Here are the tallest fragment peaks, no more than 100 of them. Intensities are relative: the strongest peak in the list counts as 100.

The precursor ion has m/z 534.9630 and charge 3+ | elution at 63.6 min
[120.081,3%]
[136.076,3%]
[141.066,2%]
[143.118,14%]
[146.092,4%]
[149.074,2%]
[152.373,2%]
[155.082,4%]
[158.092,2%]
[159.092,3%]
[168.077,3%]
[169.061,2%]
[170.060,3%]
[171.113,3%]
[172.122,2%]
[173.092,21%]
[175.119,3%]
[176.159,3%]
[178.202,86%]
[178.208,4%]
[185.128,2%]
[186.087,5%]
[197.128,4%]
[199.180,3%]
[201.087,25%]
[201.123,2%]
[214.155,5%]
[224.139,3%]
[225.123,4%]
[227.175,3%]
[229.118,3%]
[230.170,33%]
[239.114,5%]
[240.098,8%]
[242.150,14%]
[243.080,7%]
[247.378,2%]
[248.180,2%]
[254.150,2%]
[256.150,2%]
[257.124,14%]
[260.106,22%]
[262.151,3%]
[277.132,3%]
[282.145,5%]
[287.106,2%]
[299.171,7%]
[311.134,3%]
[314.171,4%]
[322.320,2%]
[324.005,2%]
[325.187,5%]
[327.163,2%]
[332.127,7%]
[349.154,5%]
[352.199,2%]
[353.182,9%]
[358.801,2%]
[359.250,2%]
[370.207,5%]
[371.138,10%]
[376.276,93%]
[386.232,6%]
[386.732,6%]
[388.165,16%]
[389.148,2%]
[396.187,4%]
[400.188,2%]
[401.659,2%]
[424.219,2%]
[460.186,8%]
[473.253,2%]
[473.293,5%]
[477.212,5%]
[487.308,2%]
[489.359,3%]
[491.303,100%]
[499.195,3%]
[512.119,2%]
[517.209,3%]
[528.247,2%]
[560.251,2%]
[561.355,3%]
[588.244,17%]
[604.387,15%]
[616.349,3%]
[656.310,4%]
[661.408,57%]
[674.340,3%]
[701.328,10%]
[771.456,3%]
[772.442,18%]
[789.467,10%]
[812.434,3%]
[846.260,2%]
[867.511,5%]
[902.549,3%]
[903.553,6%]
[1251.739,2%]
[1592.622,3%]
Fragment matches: 376.28 [y1]; 491.30 [y2]; 604.39 [y3]; 661.41 [y4]; 789.47 [y5]; 902.55 [y6]; 201.09 [b2]; 332.13 [b3]; 460.19 [b4]; 588.24 [b5]; 701.33 [b6]; 359.25 [y1-NH3]; 473.29 [y2-H2O]; 771.46 [y5-H2O]; 772.44 [y5-NH3]; 386.23 [y5-H2O^2]; 173.09 [a2]; 560.25 [a5]; 143.12 [internal GL-CO]; 158.09 [internal QG-CO]; 171.11 [internal GL]; 186.09 [internal QG]; 199.18 [internal IL-CO]; 201.12 [internal LD-CO]; 214.16 [internal QI-CO]; 227.18 [internal IL]; 229.12 [internal LD]; 242.15 [internal QI]; 257.12 [internal QQ]; 260.11 [internal MQ]; 299.17 [internal LQG]; 370.21 [internal QQI]; 371.14 [internal EMQ-H2O]; 388.17 [internal MQQ]; 389.15 [internal EMQ]; 517.21 [internal EMQQ]; 230.17 [tag ion]
Interpretation: AEMQQILQGLDK[+229.1629]
Confidence: almost certain, 99%
Mods: a TMT 6/10/11-plex tag on K12; Monoisotopic mass: 1601.8650 Da; Intensity explained: 66%; Source protein: Argininosuccinate lyase (Asl, Q91YI0); Location: 58-69; Species: Mus musculus; Stretches of unproven order: A1-E2

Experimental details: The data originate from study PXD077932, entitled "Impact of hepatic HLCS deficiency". Derived from Mus musculus. Digestion protease: trypsin. Instrument and fragmentation method: Orbitrap Fusion Lumos, HCD.